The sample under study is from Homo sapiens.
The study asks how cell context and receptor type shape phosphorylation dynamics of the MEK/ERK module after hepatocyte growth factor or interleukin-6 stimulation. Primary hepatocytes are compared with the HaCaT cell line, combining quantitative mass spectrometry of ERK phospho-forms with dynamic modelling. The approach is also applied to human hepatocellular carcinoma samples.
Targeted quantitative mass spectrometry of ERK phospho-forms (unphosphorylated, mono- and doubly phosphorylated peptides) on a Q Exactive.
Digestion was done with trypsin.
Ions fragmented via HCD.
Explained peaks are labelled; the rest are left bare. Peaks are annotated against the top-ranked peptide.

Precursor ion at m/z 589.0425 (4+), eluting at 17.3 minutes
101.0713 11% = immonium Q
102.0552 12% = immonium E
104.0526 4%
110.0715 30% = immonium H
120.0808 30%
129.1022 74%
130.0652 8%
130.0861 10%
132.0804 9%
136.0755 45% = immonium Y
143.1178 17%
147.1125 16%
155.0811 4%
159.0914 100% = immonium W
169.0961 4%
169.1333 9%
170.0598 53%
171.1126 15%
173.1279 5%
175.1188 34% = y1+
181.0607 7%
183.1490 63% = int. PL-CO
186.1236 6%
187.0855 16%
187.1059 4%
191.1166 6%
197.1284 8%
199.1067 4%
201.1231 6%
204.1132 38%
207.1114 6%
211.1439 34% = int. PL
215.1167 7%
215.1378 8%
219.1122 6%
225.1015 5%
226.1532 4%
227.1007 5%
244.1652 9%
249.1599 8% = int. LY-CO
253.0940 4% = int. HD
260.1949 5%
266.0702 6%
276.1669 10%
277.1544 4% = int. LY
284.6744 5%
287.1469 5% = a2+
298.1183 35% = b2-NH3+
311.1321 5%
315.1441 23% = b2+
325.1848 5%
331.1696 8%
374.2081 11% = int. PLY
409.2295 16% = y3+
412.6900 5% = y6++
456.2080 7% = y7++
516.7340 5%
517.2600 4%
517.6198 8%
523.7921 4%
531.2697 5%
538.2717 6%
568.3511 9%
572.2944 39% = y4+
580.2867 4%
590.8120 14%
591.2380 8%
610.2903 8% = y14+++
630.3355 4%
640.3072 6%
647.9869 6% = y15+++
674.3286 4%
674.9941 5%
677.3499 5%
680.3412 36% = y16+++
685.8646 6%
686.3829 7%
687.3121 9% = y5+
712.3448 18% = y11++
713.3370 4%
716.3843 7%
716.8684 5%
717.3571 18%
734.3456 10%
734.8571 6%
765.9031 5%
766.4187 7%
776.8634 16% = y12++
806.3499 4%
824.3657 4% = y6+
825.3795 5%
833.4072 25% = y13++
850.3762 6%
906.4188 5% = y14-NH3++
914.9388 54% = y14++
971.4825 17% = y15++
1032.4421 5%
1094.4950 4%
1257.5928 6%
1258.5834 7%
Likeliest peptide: WQPLYLEIRNESHDYPHR (99%)
Chemical formula: C107H153N31O30; Theoretical neutral mass: 2352.1400 Da; Share of listed intensity explained: 51%; Source protein: Tyrosine-protein phosphatase non-receptor type 2 (PTPN2, P17706)